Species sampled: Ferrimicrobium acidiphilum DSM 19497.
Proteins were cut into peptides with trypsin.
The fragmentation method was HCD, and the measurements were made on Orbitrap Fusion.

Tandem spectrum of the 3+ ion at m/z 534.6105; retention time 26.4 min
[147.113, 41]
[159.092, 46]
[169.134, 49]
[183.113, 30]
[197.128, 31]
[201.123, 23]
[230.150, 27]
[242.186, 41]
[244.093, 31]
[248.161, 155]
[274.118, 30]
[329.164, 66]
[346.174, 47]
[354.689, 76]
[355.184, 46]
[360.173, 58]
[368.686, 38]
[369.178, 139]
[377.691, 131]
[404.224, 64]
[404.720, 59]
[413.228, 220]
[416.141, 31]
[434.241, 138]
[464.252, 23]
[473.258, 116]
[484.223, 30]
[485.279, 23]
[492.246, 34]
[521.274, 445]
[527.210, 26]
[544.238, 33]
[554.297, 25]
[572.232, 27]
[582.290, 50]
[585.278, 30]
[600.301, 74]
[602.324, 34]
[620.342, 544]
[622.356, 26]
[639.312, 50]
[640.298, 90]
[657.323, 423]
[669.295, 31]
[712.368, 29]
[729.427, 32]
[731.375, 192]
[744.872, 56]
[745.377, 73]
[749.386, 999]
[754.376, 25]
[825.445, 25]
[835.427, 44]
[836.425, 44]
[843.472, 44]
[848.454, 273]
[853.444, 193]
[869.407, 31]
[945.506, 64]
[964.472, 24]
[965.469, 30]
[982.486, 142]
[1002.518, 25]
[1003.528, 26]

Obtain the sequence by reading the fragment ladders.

The precursor, m/z 534.6105 with charge state 3+, has neutral mass 1600.810 Da.

y series | from C-terminus | start H2O + H+ (19.018):
y1 147.113: +128.095 = K
y2 248.161: +101.048 = T
y3 434.241: +186.080 = W
y4 521.274: +87.033 = S
y5 620.342: +99.068 = V
y6 749.386: +129.044 = E
y7 848.454: +99.068 = V
y8 945.506: +97.052 = P
The last y ion falls 656.31 short of MH+, which corresponds to a gap that this step does not resolve

From a start of one proton (1.007), the b ions read from the N-terminal end:
b2 242.186: +241.179 = maybe K + L/I; order not shown
b4 485.279: +243.093 = maybe D + Q, or E + N, or G + W; order not shown
b5 600.301: +115.022 = D
b6 657.323: +57.022 = G
b7 754.376: +97.053 = P
b8 853.444: +99.068 = V
b9 982.486: +129.042 = E

Combined: (241.179 Da)(243.093 Da)DGPVEVSWTK. These steps give only the mass of each gap.

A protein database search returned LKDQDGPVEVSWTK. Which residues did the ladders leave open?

241.179: LK, 241.179 by calculation
243.093: DQ, 243.086 by calculation
Whole peptide: calculated 1600.810 Da, measured 1600.810.

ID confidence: 0.99
Assigned peaks: y1 147.113 | immonium W 159.092 | PV-CO internal 169.134 | PV internal 197.128 | y2-H2O 230.150 | b2 242.186 | DQ internal 244.093 | y2 248.161 | SW internal 274.118 | b6 2+ 329.164 | b7-H2O 2+ 368.686 | b7-NH3 2+ 369.178 | b7 2+ 377.691 | DQDG internal 416.141 | y3 434.241 | y8-H2O 2+ 464.252 | y8 2+ 473.258 | b4 485.279 | y4 521.274 | b5-H2O 582.290 | b5 600.301 | y5 620.342 | b6-H2O 639.312 | b6-NH3 640.298 | b6 657.323 | y6-H2O 731.375 | y13 2+ 744.872 | y13 2+ isotope 745.377 | y6 749.386 | b7 754.376 | a8 825.445 | b8-H2O 835.427 | b8-NH3 836.425 | y7 848.454 | b8 853.444 | y8 945.506 | b9-H2O 964.472 | b9-NH3 965.469 | b9 982.486